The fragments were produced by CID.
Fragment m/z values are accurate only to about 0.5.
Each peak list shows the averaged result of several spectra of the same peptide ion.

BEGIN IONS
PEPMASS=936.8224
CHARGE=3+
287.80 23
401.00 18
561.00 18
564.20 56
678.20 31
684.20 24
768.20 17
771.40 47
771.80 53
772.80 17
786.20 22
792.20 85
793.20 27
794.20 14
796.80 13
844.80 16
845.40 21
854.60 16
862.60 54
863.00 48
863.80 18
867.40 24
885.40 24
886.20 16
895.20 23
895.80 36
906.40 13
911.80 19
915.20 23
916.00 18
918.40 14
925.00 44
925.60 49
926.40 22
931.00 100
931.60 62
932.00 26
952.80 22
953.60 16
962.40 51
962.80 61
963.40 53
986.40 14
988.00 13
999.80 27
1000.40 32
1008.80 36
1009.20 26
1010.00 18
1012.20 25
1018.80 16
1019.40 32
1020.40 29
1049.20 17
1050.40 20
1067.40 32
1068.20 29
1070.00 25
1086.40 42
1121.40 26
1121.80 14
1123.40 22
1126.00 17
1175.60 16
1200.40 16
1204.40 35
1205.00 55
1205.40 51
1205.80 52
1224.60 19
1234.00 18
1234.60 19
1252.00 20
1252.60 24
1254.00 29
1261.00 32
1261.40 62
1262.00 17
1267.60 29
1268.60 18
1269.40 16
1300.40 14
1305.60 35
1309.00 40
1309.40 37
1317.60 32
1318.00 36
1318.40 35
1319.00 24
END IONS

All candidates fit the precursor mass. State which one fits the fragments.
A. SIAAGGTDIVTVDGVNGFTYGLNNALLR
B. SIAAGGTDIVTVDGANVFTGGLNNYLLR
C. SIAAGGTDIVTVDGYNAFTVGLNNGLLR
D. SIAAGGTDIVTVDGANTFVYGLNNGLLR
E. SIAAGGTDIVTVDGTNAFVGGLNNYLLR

Chosen: B (SIAAGGTDIVTVDGANVFTGGLNNYLLR). Looking at matched b and y ions, we get 15 for A, 22 for B, 15 for C, 17 for D and 19 for E.

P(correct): 0.99
Labelled peaks:
- y3, 401.00
- y4, 564.20
- y5, 678.20
- b17²⁺, 771.80
- b9, 786.20
- y6, 792.20
- y6 13C, 793.20
- b18²⁺, 844.80
- y16²⁺, 862.60
- b10-H2O, 867.40
- b10, 885.40
- b19²⁺, 895.80
- y17²⁺, 911.80
- p-H2O³⁺, 931.00
- y8, 962.40
- y18²⁺, 962.80
- b11, 986.40
- b22²⁺, 1008.80
- y19²⁺, 1012.20
- y9, 1019.40
- y21²⁺, 1126.00
- b13, 1200.40
- b25²⁺, 1204.40
- y23²⁺, 1205.40
- y24²⁺, 1234.00
- b26²⁺, 1261.40
- y11, 1267.60
- y11 13C, 1268.60
- b27²⁺, 1318.00